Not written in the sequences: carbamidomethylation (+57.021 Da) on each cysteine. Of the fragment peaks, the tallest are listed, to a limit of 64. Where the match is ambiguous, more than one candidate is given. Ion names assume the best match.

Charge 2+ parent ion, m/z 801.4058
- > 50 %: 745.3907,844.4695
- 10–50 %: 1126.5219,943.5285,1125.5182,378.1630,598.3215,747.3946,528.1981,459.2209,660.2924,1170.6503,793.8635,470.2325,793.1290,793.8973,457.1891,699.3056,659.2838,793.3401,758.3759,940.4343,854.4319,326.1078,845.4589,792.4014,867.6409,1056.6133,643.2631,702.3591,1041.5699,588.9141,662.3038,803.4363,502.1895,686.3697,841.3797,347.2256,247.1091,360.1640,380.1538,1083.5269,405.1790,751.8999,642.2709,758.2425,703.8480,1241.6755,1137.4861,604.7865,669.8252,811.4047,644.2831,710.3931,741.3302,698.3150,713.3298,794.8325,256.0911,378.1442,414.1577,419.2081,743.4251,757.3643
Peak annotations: 347.2256 y3 | 414.1577 b5-18 | 528.1981 b6-18 | 598.3215 y5 | 642.2709 b7-17 | 659.2838 b7 | 741.3302 b8-17 | 745.3907 y6 | 758.3759 b8 | 792.4014 prec-18(2+) | 844.4695 y7 | 943.5285 y8 | 1056.6133 y9 | 1170.6503 y10 | 1241.6755 y11
Top candidate: TGSDANLVVFHNSLK (almost certain, 99%)
Chemical formula: C70H112N20O23
Theoretical neutral mass: 1600.8209 Da
Precursor error: -14.9 ppm
Bonds covered: 8 of 14
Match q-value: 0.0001
Precursor neutral mass: 1600.797 Da
Order not shown by the fragments: T1-D4, H11-N12, S13-K15

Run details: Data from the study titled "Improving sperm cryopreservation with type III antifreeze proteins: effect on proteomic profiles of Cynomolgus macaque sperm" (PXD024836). Proteolysis: trypsin. Measurements were performed with timsTOF Pro as the instrument.